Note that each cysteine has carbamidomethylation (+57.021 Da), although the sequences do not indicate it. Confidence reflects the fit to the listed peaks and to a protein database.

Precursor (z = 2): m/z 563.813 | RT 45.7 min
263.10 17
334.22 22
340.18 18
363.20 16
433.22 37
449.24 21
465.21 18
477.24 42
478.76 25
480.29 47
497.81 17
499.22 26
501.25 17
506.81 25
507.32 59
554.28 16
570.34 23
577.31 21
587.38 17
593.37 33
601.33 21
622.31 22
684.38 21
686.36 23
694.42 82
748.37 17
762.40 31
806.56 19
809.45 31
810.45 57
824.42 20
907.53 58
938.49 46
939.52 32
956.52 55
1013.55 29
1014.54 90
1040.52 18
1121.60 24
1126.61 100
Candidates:
1. LGFDTIFVSK	secure
Theoretical neutral mass: 1125.6070 Da | Bonds covered: 6 of 9 | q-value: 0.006 | Precursor neutral mass: 1125.611 Da | Order taken from the database: F7-K10
Peak labels:
  480.29 y(4)
  593.37 y(5) +I
  694.42 y(6) +T
  809.45 y(7) +D
  956.52 y(8) +F
  478.76 y(8) 2+
  1013.55 y(9) +G
  433.22 b(4)
  938.49 y(8)-H2O
  477.24 int FDTI

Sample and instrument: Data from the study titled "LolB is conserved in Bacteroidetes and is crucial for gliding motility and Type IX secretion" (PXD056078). The biological material was derived from Flavobacterium johnsoniae. Digestion was done with trypsin. Analysis was carried out on timsTOF Pro.